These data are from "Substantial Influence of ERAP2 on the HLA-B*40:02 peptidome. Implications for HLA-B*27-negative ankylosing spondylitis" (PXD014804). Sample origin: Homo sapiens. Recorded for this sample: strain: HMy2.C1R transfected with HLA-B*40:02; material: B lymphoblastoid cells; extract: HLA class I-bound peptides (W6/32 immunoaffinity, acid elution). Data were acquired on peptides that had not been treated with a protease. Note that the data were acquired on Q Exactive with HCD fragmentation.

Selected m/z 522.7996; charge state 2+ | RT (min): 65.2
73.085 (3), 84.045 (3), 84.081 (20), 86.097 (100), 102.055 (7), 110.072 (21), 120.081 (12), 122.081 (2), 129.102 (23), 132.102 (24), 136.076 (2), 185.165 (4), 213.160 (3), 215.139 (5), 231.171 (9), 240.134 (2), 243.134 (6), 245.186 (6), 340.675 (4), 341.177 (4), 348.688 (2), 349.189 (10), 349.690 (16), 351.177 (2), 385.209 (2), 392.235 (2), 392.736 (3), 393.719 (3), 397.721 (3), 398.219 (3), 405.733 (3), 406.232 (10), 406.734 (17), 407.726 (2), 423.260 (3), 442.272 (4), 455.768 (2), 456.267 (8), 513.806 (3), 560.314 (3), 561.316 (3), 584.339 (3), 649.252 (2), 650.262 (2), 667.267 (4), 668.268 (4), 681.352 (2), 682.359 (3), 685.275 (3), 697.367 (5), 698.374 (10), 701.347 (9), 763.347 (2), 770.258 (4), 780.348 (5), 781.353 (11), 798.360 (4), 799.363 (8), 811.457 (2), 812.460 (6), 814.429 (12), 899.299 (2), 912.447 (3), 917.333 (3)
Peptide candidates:
1. TEKEVNIVL [65%]
2. TIQQLETVL [10%]
The fragments do not clearly separate these candidates.
Peak annotations (top candidate):
73.085 3 n/a
84.045 3 imm. E-H2O
84.081 20 imm. K-NH3
86.097 100 imm. L/I
102.055 7 imm. E
110.072 21 n/a
120.081 12 n/a
122.081 2 n/a
129.102 23 n/a
132.102 24 y1
136.076 2 n/a
185.165 4 n/a
213.160 3 y2-H2O
215.139 5 n/a
231.171 9 y2
240.134 2 n/a
243.134 6 n/a
245.186 6 n/a
340.675 4 n/a
341.177 4 n/a
348.688 2 n/a
349.189 10 n/a
349.690 16 n/a
351.177 2 b6++
385.209 2 n/a
392.235 2 n/a
392.736 3 n/a
393.719 3 n/a
397.721 3 n/a
398.219 3 n/a
405.733 3 n/a
406.232 10 n/a
406.734 17 n/a
407.726 2 n/a
423.260 3 n/a
442.272 4 n/a
455.768 2 n/a
456.267 8 n/a
513.806 3 n/a
560.314 3 n/a
561.316 3 n/a
584.339 3 n/a
649.252 2 n/a
650.262 2 n/a
667.267 4 n/a
668.268 4 n/a
681.352 2 n/a
682.359 3 n/a
685.275 3 n/a
697.367 5 n/a
698.374 10 n/a
701.347 9 b6
763.347 2 n/a
770.258 4 n/a
780.348 5 n/a
781.353 11 n/a
798.360 4 n/a
799.363 8 n/a
811.457 2 n/a
812.460 6 n/a
814.429 12 b7
899.299 2 n/a
912.447 3 n/a
917.333 3 n/a